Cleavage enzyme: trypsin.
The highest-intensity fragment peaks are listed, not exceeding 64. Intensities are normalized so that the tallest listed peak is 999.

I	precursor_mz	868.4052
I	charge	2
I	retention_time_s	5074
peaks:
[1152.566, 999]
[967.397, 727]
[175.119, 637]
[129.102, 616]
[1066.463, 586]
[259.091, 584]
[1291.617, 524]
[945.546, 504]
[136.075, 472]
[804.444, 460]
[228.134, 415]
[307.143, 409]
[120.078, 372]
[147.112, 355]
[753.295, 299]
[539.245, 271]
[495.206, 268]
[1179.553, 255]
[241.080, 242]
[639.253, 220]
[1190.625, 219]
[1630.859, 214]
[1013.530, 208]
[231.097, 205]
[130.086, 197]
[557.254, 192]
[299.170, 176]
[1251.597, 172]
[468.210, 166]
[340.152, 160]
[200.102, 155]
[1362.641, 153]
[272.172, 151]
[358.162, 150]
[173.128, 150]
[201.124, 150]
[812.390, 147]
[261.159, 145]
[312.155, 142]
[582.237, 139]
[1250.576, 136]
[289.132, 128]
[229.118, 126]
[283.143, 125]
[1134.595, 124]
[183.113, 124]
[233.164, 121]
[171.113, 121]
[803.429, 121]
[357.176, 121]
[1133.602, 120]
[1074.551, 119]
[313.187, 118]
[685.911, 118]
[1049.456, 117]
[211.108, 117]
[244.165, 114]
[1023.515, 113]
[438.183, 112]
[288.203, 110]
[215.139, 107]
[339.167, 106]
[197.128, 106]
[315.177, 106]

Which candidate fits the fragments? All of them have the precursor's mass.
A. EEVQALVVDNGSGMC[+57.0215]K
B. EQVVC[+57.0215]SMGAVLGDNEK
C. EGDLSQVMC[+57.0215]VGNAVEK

A; EEVQALVVDNGSGMC[+57.0215]K. Count of matched b and y ions: 14 for A, 2 for B and 1 for C.

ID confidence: 0.99
Peak assignments: y1-H2O = 129.10, y1-NH3 = 130.09, y1 = 147.11, a2 = 231.10, b2-H2O = 241.08, b2 = 259.09, y2-H2O = 289.13, internal-VQA = 299.17, y2 = 307.14, internal-QAL = 313.19, internal-EVQ-H2O = 339.17, b3-H2O = 340.15, internal-EVQ = 357.18, b3 = 358.16, y3 = 438.18, b4-H2O = 468.21, y4 = 495.21, b5-H2O = 539.25, b5 = 557.25, y5 = 582.24, y6 = 639.25, y7 = 753.30, y9 = 967.40, y10 = 1066.46, y11 = 1179.55, y12 = 1250.58